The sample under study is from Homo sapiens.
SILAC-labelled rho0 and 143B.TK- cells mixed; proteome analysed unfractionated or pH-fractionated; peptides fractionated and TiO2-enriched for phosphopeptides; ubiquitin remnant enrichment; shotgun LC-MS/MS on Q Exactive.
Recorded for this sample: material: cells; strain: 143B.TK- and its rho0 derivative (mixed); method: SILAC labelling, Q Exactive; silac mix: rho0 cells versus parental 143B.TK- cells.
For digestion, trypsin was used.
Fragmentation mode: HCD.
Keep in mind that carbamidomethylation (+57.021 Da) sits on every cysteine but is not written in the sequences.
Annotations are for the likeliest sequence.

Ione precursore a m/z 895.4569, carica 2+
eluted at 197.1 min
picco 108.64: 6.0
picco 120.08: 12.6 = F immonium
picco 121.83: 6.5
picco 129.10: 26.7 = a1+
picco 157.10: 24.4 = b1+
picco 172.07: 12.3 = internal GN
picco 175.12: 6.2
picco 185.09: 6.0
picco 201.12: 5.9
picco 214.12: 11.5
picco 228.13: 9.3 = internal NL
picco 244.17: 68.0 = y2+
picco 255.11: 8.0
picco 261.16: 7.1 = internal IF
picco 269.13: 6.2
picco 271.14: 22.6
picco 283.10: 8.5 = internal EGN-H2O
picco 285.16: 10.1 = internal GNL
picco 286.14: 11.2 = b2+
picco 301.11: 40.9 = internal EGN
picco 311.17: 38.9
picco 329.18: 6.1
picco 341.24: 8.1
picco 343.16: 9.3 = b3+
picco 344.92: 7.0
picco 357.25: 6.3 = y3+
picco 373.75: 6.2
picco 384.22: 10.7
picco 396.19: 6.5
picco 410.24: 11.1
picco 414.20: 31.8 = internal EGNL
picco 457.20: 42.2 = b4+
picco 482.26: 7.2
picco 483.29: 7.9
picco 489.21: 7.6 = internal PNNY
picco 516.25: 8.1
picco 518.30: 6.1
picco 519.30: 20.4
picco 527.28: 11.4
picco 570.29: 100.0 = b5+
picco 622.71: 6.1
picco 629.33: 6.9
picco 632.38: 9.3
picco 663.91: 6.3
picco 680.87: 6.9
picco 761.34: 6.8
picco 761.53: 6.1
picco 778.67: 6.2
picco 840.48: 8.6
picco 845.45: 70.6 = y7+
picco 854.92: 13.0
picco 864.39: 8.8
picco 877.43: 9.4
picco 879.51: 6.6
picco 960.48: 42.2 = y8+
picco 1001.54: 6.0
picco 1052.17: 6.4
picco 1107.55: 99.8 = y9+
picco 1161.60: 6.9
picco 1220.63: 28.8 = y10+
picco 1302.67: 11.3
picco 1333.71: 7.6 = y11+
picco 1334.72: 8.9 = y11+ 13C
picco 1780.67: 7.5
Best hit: [Carbamyl]-IEGNLIFDPNNYLPK
P(correct): 0.99
Elemental formula: C82H124N20O25 | Theoretical neutral mass: 1788.9046 Da | Precursor error: -3.0 ppm | Share of listed intensity explained: 65% | Backbone bonds with an ion: 10 of 14